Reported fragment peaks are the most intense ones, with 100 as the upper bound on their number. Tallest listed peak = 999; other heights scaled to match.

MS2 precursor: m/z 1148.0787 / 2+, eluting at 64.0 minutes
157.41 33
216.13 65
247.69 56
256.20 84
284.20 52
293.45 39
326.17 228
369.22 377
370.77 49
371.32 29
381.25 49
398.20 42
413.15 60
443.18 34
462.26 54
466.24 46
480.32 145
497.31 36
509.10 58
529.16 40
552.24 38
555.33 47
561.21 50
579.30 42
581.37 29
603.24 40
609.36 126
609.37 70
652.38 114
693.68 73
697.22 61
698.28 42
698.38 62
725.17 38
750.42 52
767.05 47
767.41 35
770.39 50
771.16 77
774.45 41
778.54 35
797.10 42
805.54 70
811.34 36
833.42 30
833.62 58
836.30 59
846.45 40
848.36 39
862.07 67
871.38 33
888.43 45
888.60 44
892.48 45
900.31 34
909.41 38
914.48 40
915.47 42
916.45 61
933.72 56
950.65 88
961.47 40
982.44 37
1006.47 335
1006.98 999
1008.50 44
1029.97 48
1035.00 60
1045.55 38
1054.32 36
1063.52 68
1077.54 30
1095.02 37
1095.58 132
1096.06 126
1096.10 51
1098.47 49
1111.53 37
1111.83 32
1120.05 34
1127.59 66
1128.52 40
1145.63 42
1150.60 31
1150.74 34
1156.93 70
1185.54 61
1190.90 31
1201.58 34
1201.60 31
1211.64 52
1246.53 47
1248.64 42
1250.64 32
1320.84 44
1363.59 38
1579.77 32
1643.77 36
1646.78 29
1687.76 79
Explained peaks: 256.20 a2, 284.20 b2, 326.17 internal-PVE, 369.22 y3, 381.25 b3, 480.32 b4, 555.33 y5, 609.36 b5, 652.38 y6, 698.28 internal-PVEPC(cam)D, 767.41 y7, 914.48 y8, 1006.47 y18++, 1201.58 y11, 1643.77 b14
Sequence: (cam)-LLPVEPC(cam)DLTEGFDPSVPPR (moderate)

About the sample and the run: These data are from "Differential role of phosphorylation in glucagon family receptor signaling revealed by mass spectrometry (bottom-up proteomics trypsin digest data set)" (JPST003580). The biological material was derived from Homo sapiens. Sample details: strain: FreeStyle 293-F; material: cells; treatment: glucagon (1-29); dose: 1 µM; time: 10 min. For digestion, trypsin was used.